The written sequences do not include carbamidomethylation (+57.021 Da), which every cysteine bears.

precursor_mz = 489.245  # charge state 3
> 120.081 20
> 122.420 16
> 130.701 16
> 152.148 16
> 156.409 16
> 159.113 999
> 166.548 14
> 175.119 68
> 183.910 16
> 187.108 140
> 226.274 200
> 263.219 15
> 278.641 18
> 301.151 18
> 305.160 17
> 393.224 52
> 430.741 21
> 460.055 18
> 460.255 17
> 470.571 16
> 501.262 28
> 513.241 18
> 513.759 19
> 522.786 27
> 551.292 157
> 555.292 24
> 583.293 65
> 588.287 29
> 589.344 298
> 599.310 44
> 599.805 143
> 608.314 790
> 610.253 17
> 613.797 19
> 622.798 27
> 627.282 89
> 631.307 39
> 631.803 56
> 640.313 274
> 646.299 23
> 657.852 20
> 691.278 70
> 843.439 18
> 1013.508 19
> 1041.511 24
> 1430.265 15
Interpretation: SVNGTM(+15.99)RDPVAFR
Estimated confidence: firm, 99%
Matched intensity: 75%; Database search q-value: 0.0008; Taxon: Chlamydomonas reinhardtii; Precursor neutral mass: 1464.713 Da; Order not shown by the fragments: S1-V2, G4-M6, R7-D8, P9-V10, A11-F12
Marked peaks: imm F 120.081 | a2 159.113 | y1 175.119 | b2 187.108 | b3 301.151 | y2-NH3 305.160 | y3 393.224 | y7 2+ 430.741 | y10-CH4SO 2+ 551.292 | y10 2+ 583.293 | y5 589.344 | y11-CH4SO 2+ 608.314 | y11-H2O 2+ 631.307 | y11-NH3 2+ 631.803 | y11 2+ 640.313 | y7-NH3 843.439

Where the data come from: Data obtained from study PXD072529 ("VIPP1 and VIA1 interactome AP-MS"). The study covers Synechocystis sp. PCC 6803 and Chlamydomonas reinhardtii. Recorded for this sample: extract: co-immunoprecipitation eluate, in-gel trypsin digest. Proteolytic enzyme: trypsin. Dissociation method: HCD.